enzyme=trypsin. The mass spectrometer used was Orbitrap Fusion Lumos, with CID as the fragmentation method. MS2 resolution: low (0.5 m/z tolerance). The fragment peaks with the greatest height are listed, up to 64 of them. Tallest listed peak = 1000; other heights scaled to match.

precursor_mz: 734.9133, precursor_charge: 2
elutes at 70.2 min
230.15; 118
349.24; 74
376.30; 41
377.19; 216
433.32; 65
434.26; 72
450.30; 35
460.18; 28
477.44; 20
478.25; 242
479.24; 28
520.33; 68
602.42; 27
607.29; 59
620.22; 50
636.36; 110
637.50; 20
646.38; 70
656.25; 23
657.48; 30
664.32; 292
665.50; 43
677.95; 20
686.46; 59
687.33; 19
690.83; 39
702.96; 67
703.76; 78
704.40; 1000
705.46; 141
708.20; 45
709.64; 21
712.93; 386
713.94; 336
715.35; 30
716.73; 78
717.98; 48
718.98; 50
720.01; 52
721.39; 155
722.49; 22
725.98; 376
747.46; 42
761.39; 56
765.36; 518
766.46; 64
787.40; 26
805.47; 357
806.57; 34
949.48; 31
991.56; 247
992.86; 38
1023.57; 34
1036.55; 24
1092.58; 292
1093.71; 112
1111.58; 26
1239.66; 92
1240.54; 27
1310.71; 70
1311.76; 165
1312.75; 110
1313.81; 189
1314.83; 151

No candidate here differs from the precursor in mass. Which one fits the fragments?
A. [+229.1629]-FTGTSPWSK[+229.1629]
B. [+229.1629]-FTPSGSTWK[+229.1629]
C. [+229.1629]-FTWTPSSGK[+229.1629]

Candidate C. b and y ion matches: 7 for A, 8 for B and 14 for C.

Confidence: almost certain
Ions assigned: y1 = 376.30, y2 = 433.32, y3 = 520.33, y4 = 607.29, y5 = 704.40, y6 = 805.47, y7 = 991.56, y8 = 1092.58, b1 = 377.19, b2 = 478.25, b3 = 664.32, b4 = 765.36, b6 = 949.48, b7 = 1036.55, y5-H2O = 686.46, y6-H2O = 787.40, b2-H2O = 460.18, b3-H2O = 646.38, b4-H2O = 747.46, a1 = 349.24, a2 = 450.30, a3 = 636.36, parent-H2O^2+ = 725.98, b2 13C = 479.24, b3 13C = 665.50, y5 13C = 705.46, b4 13C = 766.46, y6 13C = 806.57, y8 13C = 1093.71